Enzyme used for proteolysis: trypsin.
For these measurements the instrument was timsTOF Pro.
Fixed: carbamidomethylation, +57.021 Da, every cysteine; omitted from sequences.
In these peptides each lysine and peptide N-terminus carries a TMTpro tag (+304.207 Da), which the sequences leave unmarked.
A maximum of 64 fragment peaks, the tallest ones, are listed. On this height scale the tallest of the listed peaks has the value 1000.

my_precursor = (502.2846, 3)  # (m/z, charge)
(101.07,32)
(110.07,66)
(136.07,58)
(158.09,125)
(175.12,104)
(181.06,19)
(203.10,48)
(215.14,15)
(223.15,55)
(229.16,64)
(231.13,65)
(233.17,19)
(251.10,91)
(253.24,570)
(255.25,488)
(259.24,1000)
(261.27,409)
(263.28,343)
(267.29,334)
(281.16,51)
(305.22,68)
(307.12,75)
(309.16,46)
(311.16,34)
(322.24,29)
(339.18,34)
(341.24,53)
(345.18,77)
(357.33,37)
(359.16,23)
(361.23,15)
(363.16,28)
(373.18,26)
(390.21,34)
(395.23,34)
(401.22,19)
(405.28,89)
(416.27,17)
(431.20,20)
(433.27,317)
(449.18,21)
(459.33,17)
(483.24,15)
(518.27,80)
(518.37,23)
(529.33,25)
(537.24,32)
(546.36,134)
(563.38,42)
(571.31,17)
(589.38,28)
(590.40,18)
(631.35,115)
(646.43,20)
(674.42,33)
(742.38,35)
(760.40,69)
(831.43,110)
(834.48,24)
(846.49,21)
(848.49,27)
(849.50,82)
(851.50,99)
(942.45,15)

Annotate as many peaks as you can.
imm Q 101.07; y_1-17 158.09; y_1 175.12; tag ion 305.22; y_3-17 373.18; y_3 390.21; a_1 405.28; b_1 433.27; y_4 518.27; a_2 518.37; b_2-17 529.33; b_2 546.36; y_5 631.35; b_3 674.42; y_6-18 742.38; y_6 760.40; y_7 831.43; y_8-17 942.45

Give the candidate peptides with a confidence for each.
  QLQAELQSQR (0.99)

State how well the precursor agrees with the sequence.
The expected m/z is 502.2849, making the error -0.7 ppm.